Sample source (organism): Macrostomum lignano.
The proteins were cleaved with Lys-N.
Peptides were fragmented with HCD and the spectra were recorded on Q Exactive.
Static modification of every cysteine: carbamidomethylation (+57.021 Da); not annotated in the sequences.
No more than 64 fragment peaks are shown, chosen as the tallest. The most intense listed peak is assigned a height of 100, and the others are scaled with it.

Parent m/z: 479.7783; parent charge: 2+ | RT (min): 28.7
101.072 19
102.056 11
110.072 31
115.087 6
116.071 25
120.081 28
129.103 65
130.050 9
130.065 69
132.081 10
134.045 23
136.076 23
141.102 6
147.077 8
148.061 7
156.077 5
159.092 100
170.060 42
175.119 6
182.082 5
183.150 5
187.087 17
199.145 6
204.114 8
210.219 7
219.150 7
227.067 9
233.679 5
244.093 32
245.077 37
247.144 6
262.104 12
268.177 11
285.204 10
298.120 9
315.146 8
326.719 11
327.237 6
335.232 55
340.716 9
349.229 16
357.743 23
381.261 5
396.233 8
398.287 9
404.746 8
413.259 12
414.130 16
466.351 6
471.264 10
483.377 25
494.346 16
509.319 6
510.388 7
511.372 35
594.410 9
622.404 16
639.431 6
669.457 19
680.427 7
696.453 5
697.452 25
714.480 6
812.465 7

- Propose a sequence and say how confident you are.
  KRLIWQD
How sure: firm
Alternatives: none found

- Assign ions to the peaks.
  [(101.072, "immonium Q"), (134.045, "y1"), (159.092, "immonium W"), (244.093, "y2-H2O"), (245.077, "y2-NH3"), (262.104, "y2"), (268.177, "b2-NH3"), (285.204, "b2"), (340.716, "b5-NH3^2"), (349.229, "b5^2"), (381.261, "b3-NH3"), (398.287, "b3"), (404.746, "b6-NH3^2"), (413.259, "b6^2"), (471.264, "precursor-NH3^2"), (483.377, "a4"), (494.346, "b4-NH3"), (511.372, "b4"), (669.457, "a5"), (680.427, "b5-NH3"), (697.452, "b5")]

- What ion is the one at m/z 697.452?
  m/z 697.452 = b5; the first 5 residues (KRLIW), charge 1+.

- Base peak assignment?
  m/z 159.092, ion immonium W, the immonium ion of tryptophan.